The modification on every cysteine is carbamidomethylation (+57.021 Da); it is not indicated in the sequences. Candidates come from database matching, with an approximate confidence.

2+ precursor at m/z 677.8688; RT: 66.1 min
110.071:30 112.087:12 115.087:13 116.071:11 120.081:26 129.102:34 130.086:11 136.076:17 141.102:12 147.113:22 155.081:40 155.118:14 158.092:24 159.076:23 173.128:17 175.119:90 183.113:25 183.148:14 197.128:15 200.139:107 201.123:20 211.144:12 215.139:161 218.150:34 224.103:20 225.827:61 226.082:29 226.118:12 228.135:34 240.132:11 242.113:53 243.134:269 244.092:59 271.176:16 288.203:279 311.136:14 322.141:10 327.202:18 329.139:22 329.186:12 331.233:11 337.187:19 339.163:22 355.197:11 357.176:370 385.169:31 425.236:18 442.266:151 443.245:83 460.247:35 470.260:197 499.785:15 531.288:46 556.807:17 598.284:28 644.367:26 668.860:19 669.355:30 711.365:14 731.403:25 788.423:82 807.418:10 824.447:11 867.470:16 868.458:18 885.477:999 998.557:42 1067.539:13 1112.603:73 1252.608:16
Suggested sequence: LENLPGSLAGDLR, confident, 99%
Modified residues: none
Chemical formula: C58H99N17O20
Error: -1.6 ppm
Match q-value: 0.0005
Protein match: SWI/SNF-related matrix-associated actin-dependent regulator of chromatin subfamily A member 4 (SMARCA4, P51532)
Position in protein: 385-397
Protein's organism: Homo sapiens
Neutral mass: 1353.723 Da
Cleavage: one end was not made by the enzyme
Matched peaks:
| m/z | ion |
|---|---|
| 175.119 | y1 +R |
| 288.203 | y2 +L |
| 460.247 | y4 +GD |
| 531.288 | y5 +A |
| 644.367 | y6 +L |
| 731.403 | y7 +S |
| 788.423 | y8 +G |
| 885.477 | y9 +P |
| 443.245 | y9^2 |
| 998.557 | y10 +L |
| 499.785 | y10^2 |
| 1112.603 | y11 +N |
| 556.807 | y11^2 |
| 243.134 | b2 +LE |
| 357.176 | b3 +N |
| 470.260 | b4 +L |
| 711.365 | b7 +PGS |
| 824.447 | b8 +L |
| 1067.539 | b11 +AGD |
| 158.092 | y1-NH3 |
| 271.176 | y2-NH3 |
| 867.470 | y9-H2O |
| 868.458 | y9-NH3 |
| 339.163 | b3-H2O |
| 807.418 | b8-NH3 |
| 215.139 | a2 |
| 329.186 | a3 |
| 442.266 | a4 |
| 668.860 | prec-H2O^2 |
| 669.355 | prec-NH3^2 |
| 155.081 | PG internal |
| 173.128 | SL-CO internal |
| 183.113 | SL-H2O internal |
| 183.148 | LP-CO internal |
| 200.139 | NL-CO internal |
| 201.123 | SL internal |
| 211.144 | LP internal |
| 224.103 | PGS-H2O internal |
| 226.082 | EN-H2O internal |
| 228.135 | NL internal |
| 242.113 | PGS internal |
| 244.092 | EN internal |
| 355.197 | LPGS internal |
| 112.087 | Imm-R-NH3 |

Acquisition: The analysed material came from Homo sapiens. The proteins underwent trypsin digestion. Instrument = Q Exactive; fragmentation = HCD.